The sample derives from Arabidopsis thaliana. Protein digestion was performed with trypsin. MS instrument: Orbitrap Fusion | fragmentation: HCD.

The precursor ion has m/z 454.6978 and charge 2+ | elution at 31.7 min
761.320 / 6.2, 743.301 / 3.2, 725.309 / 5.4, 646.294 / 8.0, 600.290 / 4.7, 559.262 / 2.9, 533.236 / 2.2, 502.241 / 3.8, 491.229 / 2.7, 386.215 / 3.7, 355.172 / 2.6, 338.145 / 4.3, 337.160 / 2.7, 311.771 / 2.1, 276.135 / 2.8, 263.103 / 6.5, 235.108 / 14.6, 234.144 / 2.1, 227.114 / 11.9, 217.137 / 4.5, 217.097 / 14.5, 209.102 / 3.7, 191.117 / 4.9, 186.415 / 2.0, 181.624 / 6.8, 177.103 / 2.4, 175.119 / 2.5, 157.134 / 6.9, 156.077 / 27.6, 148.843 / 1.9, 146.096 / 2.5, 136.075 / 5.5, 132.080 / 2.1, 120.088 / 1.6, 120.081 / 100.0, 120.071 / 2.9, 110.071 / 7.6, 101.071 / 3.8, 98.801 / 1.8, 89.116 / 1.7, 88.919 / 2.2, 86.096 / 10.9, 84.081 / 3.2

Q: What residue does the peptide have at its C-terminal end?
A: Histidine, i.e. H.

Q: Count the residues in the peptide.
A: Residues: 8.

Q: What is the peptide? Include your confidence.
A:
  FDSGFQAH, confident

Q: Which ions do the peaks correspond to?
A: 101.071 -> Q immonium; 110.071 -> H immonium; 120.081 -> F immonium; 156.077 -> y(1); 209.102 -> y(2)-18; 227.114 -> y(2); 235.108 -> a(2); 263.103 -> b(2); 276.135 -> internal-FQ; 337.160 -> y(3)-18; 338.145 -> y(3)-17; 355.172 -> y(3); 502.241 -> y(4); 559.262 -> y(5); 646.294 -> y(6); 761.320 -> y(7)

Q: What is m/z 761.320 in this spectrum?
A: m/z 761.320 is identified as y(7), representing the last 7 residues (DSGFQAH), charge 1+.

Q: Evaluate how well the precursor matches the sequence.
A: -1.5 ppm, based on a calculated m/z of 454.6985.